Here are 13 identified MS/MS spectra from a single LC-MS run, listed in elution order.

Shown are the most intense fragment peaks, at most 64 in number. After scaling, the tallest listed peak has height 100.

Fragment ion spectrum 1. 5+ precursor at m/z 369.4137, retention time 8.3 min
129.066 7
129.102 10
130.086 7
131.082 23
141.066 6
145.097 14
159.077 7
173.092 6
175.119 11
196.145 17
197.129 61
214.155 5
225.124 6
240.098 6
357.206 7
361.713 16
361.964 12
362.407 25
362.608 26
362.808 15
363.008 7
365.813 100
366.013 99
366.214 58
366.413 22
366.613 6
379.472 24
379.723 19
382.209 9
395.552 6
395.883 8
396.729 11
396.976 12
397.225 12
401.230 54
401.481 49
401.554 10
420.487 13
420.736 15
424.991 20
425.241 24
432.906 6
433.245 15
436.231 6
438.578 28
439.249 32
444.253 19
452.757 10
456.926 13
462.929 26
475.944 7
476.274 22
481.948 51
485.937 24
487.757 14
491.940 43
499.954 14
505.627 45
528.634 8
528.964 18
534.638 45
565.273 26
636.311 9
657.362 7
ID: QLSALHRAPRPTRPDK, 90%
Monoisotopic mass: 1842.0336 Da; Explained intensity: 39%; Bond coverage: 5 of 15; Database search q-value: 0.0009; Residues whose order the peaks leave open: Q1-L2, H6-A8, P9-K16
Ions assigned: 365.81 -> prec-H2O^5, 366.01 -> prec-NH3^5, 366.21 -> prec-NH3^5 isotope, 481.95 -> y12+++, 505.63 -> y13+++, 534.64 -> y14+++, 439.25 -> b8++, 366.41 -> prec-NH3^5 2nd isotope, 444.25 -> y11+++, 129.10 -> y1-H2O, 382.21 -> b4-H2O, 130.09 -> y1-NH3, 657.36 -> y11-NH3++, 225.12 -> b2-NH3, 366.61 -> prec-NH3^5 3rd isotope, 214.16 -> a2

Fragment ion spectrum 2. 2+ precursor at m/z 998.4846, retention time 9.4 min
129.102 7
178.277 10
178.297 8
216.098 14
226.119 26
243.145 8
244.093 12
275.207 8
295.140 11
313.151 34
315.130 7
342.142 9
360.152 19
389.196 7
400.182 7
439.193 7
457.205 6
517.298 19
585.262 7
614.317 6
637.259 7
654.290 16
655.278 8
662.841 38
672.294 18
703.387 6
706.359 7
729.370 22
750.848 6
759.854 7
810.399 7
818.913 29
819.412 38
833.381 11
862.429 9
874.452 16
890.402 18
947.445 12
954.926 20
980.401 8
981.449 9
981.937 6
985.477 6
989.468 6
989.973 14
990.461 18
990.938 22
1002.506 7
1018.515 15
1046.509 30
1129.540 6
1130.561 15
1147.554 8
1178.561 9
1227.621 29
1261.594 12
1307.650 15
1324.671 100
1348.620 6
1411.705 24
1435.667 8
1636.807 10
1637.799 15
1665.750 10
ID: GSQSPQSPPGAQGNWNQKK, 99%
Monoisotopic mass: 1994.9559 Da; Explained intensity: 62%; Bond coverage: 11 of 18; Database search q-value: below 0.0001; Residues whose order the peaks leave open: G1-Q3, G10-A11, G13-N14, W15-Q17
Ions assigned: 1324.67 -> y12, 819.41 -> y15++ isotope, 662.84 -> y12++, 313.15 -> internal QSP, 818.91 -> y15++, 1227.62 -> y11, 226.12 -> internal PQ, 1411.71 -> y13, 360.15 -> b4, 672.29 -> b7, 874.45 -> y7, 654.29 -> b7-H2O, 1307.65 -> y12-NH3, 1130.56 -> y10, 1637.80 -> y15 isotope, 216.10 -> internal SQ, 989.97 -> prec-NH3++, 295.14 -> internal QSP-H2O, 1636.81 -> y15, 342.14 -> b4-H2O, 862.43 -> y16++, 275.21 -> y2, 129.10 -> y1-H2O, 810.40 -> y15-NH3++, 439.19 -> b5-H2O, 585.26 -> b6, 706.36 -> y13++, 1002.51 -> y8, 400.18 -> internal SQSP, 985.48 -> y8-NH3, 457.21 -> b5, 614.32 -> y11++, 703.39 -> y5

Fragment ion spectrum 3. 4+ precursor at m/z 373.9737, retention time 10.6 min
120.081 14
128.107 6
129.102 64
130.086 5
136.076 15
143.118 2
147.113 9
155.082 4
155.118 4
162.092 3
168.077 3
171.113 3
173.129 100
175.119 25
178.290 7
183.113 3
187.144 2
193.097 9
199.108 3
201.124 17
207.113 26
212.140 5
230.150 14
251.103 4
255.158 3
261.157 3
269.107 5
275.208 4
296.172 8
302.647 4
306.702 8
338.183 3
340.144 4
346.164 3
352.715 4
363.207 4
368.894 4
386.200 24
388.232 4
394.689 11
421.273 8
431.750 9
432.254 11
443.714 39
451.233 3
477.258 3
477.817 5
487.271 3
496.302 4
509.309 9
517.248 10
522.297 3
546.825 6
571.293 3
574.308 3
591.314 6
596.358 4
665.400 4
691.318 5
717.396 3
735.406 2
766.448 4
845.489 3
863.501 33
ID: TVTVTKPTGVSFKK, 99%
Monoisotopic mass: 1491.8661 Da; Explained intensity: 48%; Bond coverage: 10 of 13; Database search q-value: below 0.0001; Residues whose order the peaks leave open: T1-V2, G9-V10, S11-F12
Ions assigned: 173.13 -> a2, 129.10 -> y1-H2O, 863.50 -> y8, 201.12 -> b2, 120.08 -> immonium F, 432.25 -> y8++, 147.11 -> y1, 509.31 -> y4, 546.83 -> y10++, 130.09 -> y1-NH3, 766.45 -> y7, 665.40 -> y6, 275.21 -> y2, 596.36 -> y11++, 496.30 -> y9++, 255.16 -> y4++, 845.49 -> y8-H2O, 183.11 -> b2-H2O

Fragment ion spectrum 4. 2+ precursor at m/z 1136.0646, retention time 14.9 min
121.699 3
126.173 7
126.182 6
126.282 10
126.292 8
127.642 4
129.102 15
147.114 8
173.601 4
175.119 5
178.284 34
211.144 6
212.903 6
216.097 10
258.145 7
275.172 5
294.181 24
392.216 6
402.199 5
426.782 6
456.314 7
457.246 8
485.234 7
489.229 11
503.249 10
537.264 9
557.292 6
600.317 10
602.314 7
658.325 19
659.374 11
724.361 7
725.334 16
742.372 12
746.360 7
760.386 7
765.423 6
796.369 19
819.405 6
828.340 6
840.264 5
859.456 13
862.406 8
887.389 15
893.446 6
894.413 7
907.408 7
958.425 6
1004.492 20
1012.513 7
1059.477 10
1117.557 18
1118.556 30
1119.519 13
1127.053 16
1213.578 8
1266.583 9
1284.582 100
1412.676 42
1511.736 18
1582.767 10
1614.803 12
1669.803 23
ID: LSSSQVSAVKPQTAGGDSNYFK, 99%
Monoisotopic mass: 2270.1179 Da; Explained intensity: 52%; Bond coverage: 13 of 21; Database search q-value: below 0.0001; Residues whose order the peaks leave open: L1-Q5, P11-Q12, G15-D17, S18-N19
Ions assigned: 1284.58 -> y12, 1412.68 -> y13, 294.18 -> y2, 1669.80 -> y16, 658.33 -> y5, 1511.74 -> y14, 1127.05 -> prec-H2O++, 887.39 -> y8, 129.10 -> y1-H2O, 859.46 -> b9, 742.37 -> b8-H2O, 503.25 -> b5, 216.10 -> internal SQ, 1582.77 -> y15, 1059.48 -> y10, 1266.58 -> y12-H2O, 147.11 -> y1, 457.25 -> y3, 602.31 -> b6, 258.15 -> internal VSA, 485.23 -> b5-H2O, 760.39 -> b8, 958.43 -> y9, 402.20 -> internal SSQV

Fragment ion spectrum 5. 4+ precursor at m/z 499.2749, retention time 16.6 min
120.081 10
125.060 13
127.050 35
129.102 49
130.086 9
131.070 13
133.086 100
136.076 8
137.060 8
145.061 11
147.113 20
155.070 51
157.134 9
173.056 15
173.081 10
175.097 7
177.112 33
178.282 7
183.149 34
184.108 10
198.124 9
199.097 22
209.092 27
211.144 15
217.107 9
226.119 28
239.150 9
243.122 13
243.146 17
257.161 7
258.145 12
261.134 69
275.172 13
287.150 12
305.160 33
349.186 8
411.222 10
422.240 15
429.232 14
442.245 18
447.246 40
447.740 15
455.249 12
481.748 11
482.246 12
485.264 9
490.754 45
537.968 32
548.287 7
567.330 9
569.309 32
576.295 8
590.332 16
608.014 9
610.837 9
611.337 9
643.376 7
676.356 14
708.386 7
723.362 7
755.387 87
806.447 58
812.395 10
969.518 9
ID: GDPLPVKDRIEMPVATQK, 90%
Monoisotopic mass: 1993.0666 Da; Explained intensity: 22%; Bond coverage: 7 of 17; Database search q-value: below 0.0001; Residues whose order the peaks leave open: G1-D2, P3-L4, P5-V6, K7-E11, P13-T16
Ions assigned: 806.45 -> y14++, 129.10 -> y1-H2O, 537.97 -> y14+++, 147.11 -> y1, 173.06 -> b2, 676.36 -> b12++, 275.17 -> y2, 258.15 -> y2-NH3, 145.06 -> a2, 608.01 -> y16+++, 611.34 -> b11++ isotope, 610.84 -> b11++, 130.09 -> y1-NH3, 643.38 -> y6, 708.39 -> y12++, 257.16 -> y2-H2O
Further peaks fit a co-eluting peptide: NKWFFQK (2+, m/z 499.27): 243.15 -> b2, 422.24 -> y3, 569.31 -> y4, 576.30 -> b4, 723.36 -> b5, 755.39 -> y5

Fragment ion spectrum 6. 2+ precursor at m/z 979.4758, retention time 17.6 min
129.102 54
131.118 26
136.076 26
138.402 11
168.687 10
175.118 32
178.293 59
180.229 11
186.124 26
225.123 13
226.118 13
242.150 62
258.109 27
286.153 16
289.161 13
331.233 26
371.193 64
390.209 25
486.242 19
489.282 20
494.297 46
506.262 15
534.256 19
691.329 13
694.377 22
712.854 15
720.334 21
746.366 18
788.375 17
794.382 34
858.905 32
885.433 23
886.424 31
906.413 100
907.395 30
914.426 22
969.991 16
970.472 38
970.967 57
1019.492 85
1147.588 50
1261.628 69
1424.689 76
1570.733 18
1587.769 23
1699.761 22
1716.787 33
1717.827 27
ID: IQEYYNKLC[Carbamidomethyl]QEVTNR, 99%
Monoisotopic mass: 1956.9364 Da; Explained intensity: 65%; Bond coverage: 11 of 14; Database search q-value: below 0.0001; Residues whose order the peaks leave open: I1-Q2, C9-E11
Ions assigned: 906.41 -> y7, 1019.49 -> y8, 1424.69 -> y11, 1261.63 -> y10, 371.19 -> b3, 242.15 -> b2, 970.97 -> prec-NH3++, 1147.59 -> y9, 970.47 -> prec-H2O++, 794.38 -> y12++, 1716.79 -> y13, 175.12 -> y1, 858.91 -> y13++, 258.11 -> internal QE, 136.08 -> immonium Y, 390.21 -> y3, 1587.77 -> y12, 914.43 -> y14-NH3++, 1699.76 -> y13-NH3, 489.28 -> y4, 534.26 -> b4, 1570.73 -> y12-NH3, 506.26 -> a4, 712.85 -> y11++, 289.16 -> y2, 225.12 -> b2-NH3

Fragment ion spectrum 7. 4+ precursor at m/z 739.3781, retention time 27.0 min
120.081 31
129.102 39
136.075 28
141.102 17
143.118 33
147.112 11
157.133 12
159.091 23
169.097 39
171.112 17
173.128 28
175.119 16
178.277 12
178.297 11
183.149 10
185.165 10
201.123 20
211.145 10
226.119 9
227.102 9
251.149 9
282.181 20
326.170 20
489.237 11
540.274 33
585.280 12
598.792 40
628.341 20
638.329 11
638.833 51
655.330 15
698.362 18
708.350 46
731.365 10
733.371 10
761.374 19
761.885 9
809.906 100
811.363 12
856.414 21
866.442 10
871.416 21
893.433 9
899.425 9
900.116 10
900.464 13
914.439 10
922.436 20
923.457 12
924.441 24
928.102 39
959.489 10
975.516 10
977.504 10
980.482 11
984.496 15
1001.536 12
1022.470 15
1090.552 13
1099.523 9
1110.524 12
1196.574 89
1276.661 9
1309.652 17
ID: SQTHEEVLWLIPPQTYLSVEKDEGR, 90%
Monoisotopic mass: 2953.4822 Da; Explained intensity: 22%; Bond coverage: 7 of 24; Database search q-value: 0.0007; Residues whose order the peaks leave open: S1-V7, P13-G24
Ions assigned: 809.91 -> y14++, 540.27 -> y14+++, 136.08 -> immonium Y, 924.44 -> b8, 159.09 -> immonium W, 761.37 -> y13++, 175.12 -> y1, 811.36 -> b7, 1110.52 -> b9, 866.44 -> y15++

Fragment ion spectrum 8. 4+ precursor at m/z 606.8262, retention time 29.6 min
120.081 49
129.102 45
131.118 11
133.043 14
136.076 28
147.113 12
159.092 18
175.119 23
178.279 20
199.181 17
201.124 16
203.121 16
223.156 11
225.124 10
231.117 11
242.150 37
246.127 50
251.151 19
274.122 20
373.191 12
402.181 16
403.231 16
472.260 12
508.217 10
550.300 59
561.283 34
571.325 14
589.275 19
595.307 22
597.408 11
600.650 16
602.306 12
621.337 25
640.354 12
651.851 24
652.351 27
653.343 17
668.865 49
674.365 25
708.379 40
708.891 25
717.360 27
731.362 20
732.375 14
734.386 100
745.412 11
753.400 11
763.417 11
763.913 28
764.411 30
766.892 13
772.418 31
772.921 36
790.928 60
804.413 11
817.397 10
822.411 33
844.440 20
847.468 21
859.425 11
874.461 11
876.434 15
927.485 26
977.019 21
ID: IQMVVC[Carbamidomethyl]IIMGTRDDLYGAIKK, 99%
Monoisotopic mass: 2423.2739 Da; Explained intensity: 34%; Bond coverage: 10 of 20; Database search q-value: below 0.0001; Residues whose order the peaks leave open: I1-Q2, T11-K20
Ions assigned: 734.39 -> y13++, 790.93 -> y14++, 668.87 -> y12++, 129.10 -> y1-H2O, 242.15 -> b2, 136.08 -> immonium Y, 927.49 -> y16++, 977.02 -> y17++, 847.47 -> y15++, 844.44 -> b7, 731.36 -> b6, 133.04 -> immonium C(cam), 571.33 -> b5, 640.35 -> y11++, 472.26 -> b4, 147.11 -> y1, 373.19 -> b3, 225.12 -> b2-NH3

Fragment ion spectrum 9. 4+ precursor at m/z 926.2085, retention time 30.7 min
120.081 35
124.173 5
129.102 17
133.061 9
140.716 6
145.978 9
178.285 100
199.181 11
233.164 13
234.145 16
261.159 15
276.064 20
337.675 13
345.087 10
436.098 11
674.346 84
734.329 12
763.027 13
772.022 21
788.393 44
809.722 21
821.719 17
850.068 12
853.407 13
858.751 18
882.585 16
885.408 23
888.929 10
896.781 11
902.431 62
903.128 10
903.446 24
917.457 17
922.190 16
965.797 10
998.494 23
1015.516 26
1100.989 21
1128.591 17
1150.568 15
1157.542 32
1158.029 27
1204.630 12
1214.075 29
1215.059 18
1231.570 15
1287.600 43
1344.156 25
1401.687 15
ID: DC[Carbamidomethyl]C[Carbamidomethyl]C[Carbamidomethyl]TELQKQIEKHEQILLFLLNNPTNQSK, 90%
Monoisotopic mass: 3700.8011 Da; Explained intensity: 60%; Bond coverage: 11 of 29; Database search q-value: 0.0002; Residues whose order the peaks leave open: D1-C2, C4-I17, P25-Q28, S29-K30
Ions assigned: 674.35 -> y6, 902.43 -> y8, 788.39 -> y7, 1287.60 -> b20++, 120.08 -> immonium F, 1157.54 -> b18++, 1214.08 -> b19++, 1015.52 -> y9, 1344.16 -> b21++, 885.41 -> y8-NH3, 998.49 -> y9-NH3, 772.02 -> b18+++, 809.72 -> b19+++, 1100.99 -> b17++, 276.06 -> b2, 858.75 -> b20+++, 1128.59 -> y10, 129.10 -> y1-H2O, 234.15 -> y2, 261.16 -> internal LF, 233.16 -> internal LF-CO, 337.68 -> y6++, 734.33 -> b17+++, 436.10 -> b3

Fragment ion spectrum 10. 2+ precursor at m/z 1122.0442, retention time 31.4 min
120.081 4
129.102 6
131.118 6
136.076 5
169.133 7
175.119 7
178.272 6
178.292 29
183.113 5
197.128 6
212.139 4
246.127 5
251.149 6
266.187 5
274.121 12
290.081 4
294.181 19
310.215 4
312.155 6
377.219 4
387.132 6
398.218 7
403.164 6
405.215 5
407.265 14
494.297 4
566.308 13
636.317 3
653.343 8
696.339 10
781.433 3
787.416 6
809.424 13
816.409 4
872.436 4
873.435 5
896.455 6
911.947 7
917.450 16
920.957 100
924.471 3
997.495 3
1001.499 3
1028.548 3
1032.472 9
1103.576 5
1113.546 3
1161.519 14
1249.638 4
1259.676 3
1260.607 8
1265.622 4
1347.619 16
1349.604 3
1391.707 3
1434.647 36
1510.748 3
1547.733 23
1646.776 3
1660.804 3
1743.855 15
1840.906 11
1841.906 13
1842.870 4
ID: LC[Carbamidomethyl]EPPVLSSVEDTYSPFFR, 90%
Monoisotopic mass: 2242.0616 Da; Explained intensity: 72%; Bond coverage: 13 of 18; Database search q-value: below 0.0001; Residues whose order the peaks leave open: L1-C2, P5-V6, S9-V10, P16-F18
Ions assigned: 920.96 -> y16++, 1434.65 -> y12, 1547.73 -> y13, 294.18 -> internal PPV, 917.45 -> y7, 1347.62 -> y11, 1743.86 -> y15, 1161.52 -> y9, 407.27 -> internal PPVL, 566.31 -> y4, 1841.91 -> y16 isotope, 809.42 -> b7, 274.12 -> b2, 1840.91 -> y16, 696.34 -> b6, 1032.47 -> y8, 653.34 -> y5, 175.12 -> y1, 911.95 -> y16-H2O++, 169.13 -> internal PV-CO, 197.13 -> internal PV, 387.13 -> internal C[Carbamidomethyl]EP, 403.16 -> b3, 896.46 -> b8, 136.08 -> immonium Y, 246.13 -> a2, 872.44 -> y15++, 290.08 -> internal C[Carbamidomethyl]E, 816.41 -> y6, 120.08 -> immonium F, 494.30 -> internal PPVLS, 636.32 -> y5-NH3

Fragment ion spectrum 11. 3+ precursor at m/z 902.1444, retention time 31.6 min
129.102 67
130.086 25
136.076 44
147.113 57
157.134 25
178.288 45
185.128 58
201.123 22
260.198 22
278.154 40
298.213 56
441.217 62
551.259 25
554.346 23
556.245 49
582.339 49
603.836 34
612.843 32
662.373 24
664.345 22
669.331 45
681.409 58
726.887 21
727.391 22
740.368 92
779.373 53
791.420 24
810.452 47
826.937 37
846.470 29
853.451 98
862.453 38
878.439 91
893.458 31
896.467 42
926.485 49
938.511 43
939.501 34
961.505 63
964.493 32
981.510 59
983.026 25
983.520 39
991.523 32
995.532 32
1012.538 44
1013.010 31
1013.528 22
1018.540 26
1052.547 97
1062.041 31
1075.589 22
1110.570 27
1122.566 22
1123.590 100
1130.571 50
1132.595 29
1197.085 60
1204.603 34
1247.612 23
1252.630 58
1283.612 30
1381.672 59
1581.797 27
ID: LALFHVEQGKTVEEAAQLALDYMK, 90%
Monoisotopic mass: 2703.3942 Da; Explained intensity: 68%; Bond coverage: 21 of 23; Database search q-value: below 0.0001; Residues whose order the peaks leave open: L1-A2, K10-T11
Ions assigned: 1123.59 -> y10, 853.45 -> y7, 1052.55 -> y9, 740.37 -> y6, 129.10 -> y1-H2O, 441.22 -> y3, 1381.67 -> y12, 981.51 -> y8, 681.41 -> b6, 1252.63 -> y11, 185.13 -> b2, 147.11 -> y1, 298.21 -> b3, 1130.57 -> y20++, 582.34 -> b5, 556.25 -> y4, 926.49 -> b17++, 810.45 -> b7, 669.33 -> y5, 136.08 -> immonium Y, 938.51 -> b8, 896.47 -> prec-NH3+++, 278.15 -> y2, 983.52 -> b18++ isotope, 862.45 -> b16++, 826.94 -> b15++, 603.84 -> b11-H2O++, 612.84 -> b11++, 995.53 -> b9, 1062.04 -> y19++, 1132.60 -> b21++, 1018.54 -> b19++, 157.13 -> a2, 130.09 -> y1-NH3, 983.03 -> b18++, 791.42 -> b14++, 662.37 -> b12++, 554.35 -> a5, 201.12 -> internal TV

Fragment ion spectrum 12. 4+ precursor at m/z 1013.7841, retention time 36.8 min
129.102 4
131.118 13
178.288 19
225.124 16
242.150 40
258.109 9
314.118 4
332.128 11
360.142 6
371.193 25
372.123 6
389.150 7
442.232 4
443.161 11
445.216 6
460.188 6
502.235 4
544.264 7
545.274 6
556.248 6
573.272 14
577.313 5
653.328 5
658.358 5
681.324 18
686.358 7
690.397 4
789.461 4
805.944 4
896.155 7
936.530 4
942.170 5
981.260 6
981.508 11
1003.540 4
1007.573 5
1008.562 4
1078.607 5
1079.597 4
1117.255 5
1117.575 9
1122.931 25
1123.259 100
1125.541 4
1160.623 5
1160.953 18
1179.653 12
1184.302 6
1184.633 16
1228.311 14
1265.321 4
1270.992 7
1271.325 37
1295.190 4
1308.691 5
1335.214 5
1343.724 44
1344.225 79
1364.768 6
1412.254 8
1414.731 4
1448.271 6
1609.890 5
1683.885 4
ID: IQEMALPMMLAHPPQNLIAQSQSGTGKTAAFVLAMLSR, 90%
Monoisotopic mass: 4051.0879 Da; Explained intensity: 61%; Bond coverage: 17 of 37; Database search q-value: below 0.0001; Residues whose order the peaks leave open: I1-Q2, P7-A11, P14-Q22, S23-T25, G26-K27, A34-R38
Ions assigned: 1344.23 -> y26++ isotope, 1343.72 -> y26++, 242.15 -> b2, 371.19 -> b3, 1122.93 -> y32+++, 1160.95 -> y33+++ isotope, 681.32 -> internal PMMLAH, 225.12 -> b2-NH3, 1184.63 -> y34+++ isotope, 573.27 -> b5, 1179.65 -> y11, 332.13 -> internal EMA, 1412.25 -> y27++, 896.16 -> y26+++, 544.26 -> internal PMMLA, 1270.99 -> y36+++, 686.36 -> b6, 389.15 -> internal QEM, 545.27 -> a5, 1184.30 -> y34+++, 360.14 -> internal PMM, 1364.77 -> y13, 460.19 -> internal QEMA, 445.22 -> internal EMAL, 556.25 -> b5-NH3, 1078.61 -> y10, 1160.62 -> y33+++, 1335.21 -> y26-NH3++, 1609.89 -> y16, 1007.57 -> y9, 658.36 -> a6, 577.31 -> y5, 1683.89 -> y32++, 1295.19 -> y25++, 1003.54 -> y20-H2O++, 314.12 -> internal EMA-H2O, 936.53 -> y8, 690.40 -> y6, 502.24 -> b4, 789.46 -> y7

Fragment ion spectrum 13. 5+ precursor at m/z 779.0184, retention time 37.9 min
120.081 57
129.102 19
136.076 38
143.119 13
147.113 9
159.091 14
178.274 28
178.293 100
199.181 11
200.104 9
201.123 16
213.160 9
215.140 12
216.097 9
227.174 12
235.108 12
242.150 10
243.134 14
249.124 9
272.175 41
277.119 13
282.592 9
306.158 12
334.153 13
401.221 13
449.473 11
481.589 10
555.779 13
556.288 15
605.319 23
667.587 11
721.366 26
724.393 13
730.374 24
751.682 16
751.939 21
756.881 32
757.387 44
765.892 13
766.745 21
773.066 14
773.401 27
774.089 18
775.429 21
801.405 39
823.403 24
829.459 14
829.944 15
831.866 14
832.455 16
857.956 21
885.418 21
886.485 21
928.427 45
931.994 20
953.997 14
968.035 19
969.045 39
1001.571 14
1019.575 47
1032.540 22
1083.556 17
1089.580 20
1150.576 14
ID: TTSHGRVGATAAVYSAAILEYLTAEVLELAGNASKDLK, 90%
Monoisotopic mass: 3890.0425 Da; Explained intensity: 32%; Bond coverage: 13 of 37; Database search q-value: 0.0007; Residues whose order the peaks leave open: T1-A12, Y14-S15, T23-A30, N32-L37
Ions assigned: 757.39 -> b16-NH3++, 801.41 -> b17++, 136.08 -> immonium Y, 756.88 -> b16-H2O++, 721.37 -> b7-H2O, 730.37 -> b15++, 605.32 -> b13++, 1032.54 -> y19++, 886.49 -> y17++, 775.43 -> y7, 857.96 -> b18++, 129.10 -> y1-H2O, 968.04 -> y18++, 832.46 -> y8, 829.94 -> y16++, 765.89 -> b16++, 555.78 -> b12++, 242.15 -> internal AAV, 147.11 -> y1

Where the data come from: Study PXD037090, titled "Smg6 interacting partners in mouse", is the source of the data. This sample is of Mus musculus origin. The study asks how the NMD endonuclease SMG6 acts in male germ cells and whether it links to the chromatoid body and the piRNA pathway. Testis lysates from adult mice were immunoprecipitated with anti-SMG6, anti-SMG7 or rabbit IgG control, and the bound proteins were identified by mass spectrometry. For digestion, trypsin was used. For these measurements the instrument was LTQ Orbitrap Elite and fragmentation was done by HCD.